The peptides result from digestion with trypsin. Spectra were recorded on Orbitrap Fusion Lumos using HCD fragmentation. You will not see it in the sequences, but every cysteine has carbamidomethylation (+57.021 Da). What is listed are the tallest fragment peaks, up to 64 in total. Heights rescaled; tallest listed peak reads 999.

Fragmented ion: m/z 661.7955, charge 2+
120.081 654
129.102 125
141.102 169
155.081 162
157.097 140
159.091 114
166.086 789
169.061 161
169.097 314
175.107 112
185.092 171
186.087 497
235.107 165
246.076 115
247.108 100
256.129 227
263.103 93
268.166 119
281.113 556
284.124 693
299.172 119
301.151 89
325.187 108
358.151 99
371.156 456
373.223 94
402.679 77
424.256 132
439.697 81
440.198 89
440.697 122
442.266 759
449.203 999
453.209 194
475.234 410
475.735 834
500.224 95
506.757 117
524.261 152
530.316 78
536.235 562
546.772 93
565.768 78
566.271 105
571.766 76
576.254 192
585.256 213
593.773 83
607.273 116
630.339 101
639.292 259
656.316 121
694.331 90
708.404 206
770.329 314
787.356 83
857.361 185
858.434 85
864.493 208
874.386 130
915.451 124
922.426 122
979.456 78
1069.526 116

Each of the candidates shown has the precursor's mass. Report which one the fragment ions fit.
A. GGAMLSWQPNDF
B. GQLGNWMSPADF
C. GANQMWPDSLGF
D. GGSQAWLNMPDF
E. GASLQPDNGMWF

It's B: GQLGNWMSPADF.

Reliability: firm, 99%
Annotated peaks: {"imm F": 120.081, "internal PA-CO": 141.102, "internal SP-CO": 157.097, "imm W": 159.091, "y(1)": 166.086, "b(2)-NH3": 169.061, "internal PA": 169.097, "internal SP": 185.092, "b(2)": 186.087, "internal SPA": 256.129, "y(2)-H2O": 263.103, "y(2)": 281.113, "internal PAD": 284.124, "b(3)": 299.172, "internal GNW": 358.151, "internal SPAD": 371.156, "y(4)": 449.203, "b(5)-NH3": 453.209, "y(5)": 536.235, "b(6)-NH3": 639.292, "b(6)": 656.316, "b(7)-NH3": 770.329, "b(7)": 787.356, "b(8)-NH3": 857.361, "b(8)": 874.386}